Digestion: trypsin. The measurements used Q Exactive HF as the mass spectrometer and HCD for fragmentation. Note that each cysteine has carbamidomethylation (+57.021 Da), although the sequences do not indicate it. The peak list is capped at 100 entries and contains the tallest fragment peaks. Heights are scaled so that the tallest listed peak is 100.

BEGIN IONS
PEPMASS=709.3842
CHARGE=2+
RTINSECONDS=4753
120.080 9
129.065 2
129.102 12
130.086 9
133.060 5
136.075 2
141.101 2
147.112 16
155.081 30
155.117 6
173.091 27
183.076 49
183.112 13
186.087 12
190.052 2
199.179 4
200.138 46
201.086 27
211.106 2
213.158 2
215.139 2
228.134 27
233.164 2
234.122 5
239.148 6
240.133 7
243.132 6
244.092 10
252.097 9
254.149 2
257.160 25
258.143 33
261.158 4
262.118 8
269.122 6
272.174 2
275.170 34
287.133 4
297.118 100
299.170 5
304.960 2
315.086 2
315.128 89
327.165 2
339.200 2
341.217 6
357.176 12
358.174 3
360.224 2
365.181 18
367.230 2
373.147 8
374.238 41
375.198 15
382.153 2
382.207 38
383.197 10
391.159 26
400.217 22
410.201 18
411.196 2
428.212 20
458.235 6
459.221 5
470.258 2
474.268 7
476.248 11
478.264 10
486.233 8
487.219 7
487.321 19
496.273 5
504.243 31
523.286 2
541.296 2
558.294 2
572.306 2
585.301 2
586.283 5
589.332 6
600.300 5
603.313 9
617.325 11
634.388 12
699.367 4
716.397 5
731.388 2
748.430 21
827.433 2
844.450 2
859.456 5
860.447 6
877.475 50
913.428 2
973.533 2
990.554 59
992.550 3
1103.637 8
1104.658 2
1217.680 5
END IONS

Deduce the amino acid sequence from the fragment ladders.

The precursor ion at m/z 709.3842 carries charge 2+, so its neutral mass is 1416.754 Da.

y series, read from the C-terminus, starting from water plus a proton (19.018):
y1 147.112: +128.094 = K
y2 275.170: +128.058 = Q
y3 374.238: +99.068 = V
y4 487.321: +113.083 = L/I
y5 634.388: +147.067 = F
y6 748.430: +114.042 = N
y7 877.475: +129.045 = E
y8 990.554: +113.079 = L/I
y9 1103.637: +113.083 = L/I
y10 1217.680: +114.043 = N
MH+ - last y ion: 200.08 = a gap (could be A + E, in either order)

b ladder (N-terminus first), start = proton (1.007):
b2 201.086: +200.079 = a gap (could be A + E, in either order)
b3 315.128: +114.042 = N
b4 428.212: +113.084 = L/I
b5 541.296: +113.084 = L/I

Result: [200.079 Da]NLLENFLVQK, incomplete where a mass is shown. Mass does not tell L from I, so L stands for either.

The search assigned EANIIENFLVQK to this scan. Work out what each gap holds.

Gap 200.079 -> EA (200.080)
The whole peptide comes to 1416.761 Da, against 1416.754 measured.

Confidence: 99%
Assigned peaks:
* 120.080 = immonium F
* 129.102 = y1-H2O
* 130.086 = y1-NH3
* 147.112 = y1
* 173.091 = a2
* 183.076 = b2-H2O
* 186.087 = int(AN)
* 200.138 = int(NI-CO)
* 201.086 = b2
* 213.158 = int(LV)
* 215.139 = int(IE-CO)
* 228.134 = int(NI)
* 233.164 = int(FL-CO)
* 234.122 = int(NF-CO)
* 243.132 = int(IE)
* 244.092 = int(EN)
* 257.160 = y2-H2O
* 258.143 = y2-NH3
* 261.158 = int(FL)
* 262.118 = int(NF)
* 275.170 = y2
* 287.133 = a3
* 297.118 = b3-H2O
* 299.170 = int(ANI)
* 315.128 = b3
* 341.217 = int(NII)
* 357.176 = int(IEN)
* 360.224 = int(FLV)
* 373.147 = int(ENF-H2O)
* 374.238 = y3
* 375.198 = int(NFL)
* 391.159 = int(ENF)
* 400.217 = a4
* 410.201 = b4-H2O
* 428.212 = b4
* 470.258 = int(NIIE)
* 474.268 = int(NFLV)
* 487.321 = y4
* 504.243 = int(IENF)
* 523.286 = b5-H2O
* 541.296 = b5
* 634.388 = y5
* 748.430 = y6
* 859.456 = y7-H2O
* 860.447 = y7-NH3
* 877.475 = y7
* 913.428 = b8-H2O
* 973.533 = y8-NH3
* 990.554 = y8
* 1103.637 = y9
* 1217.680 = y10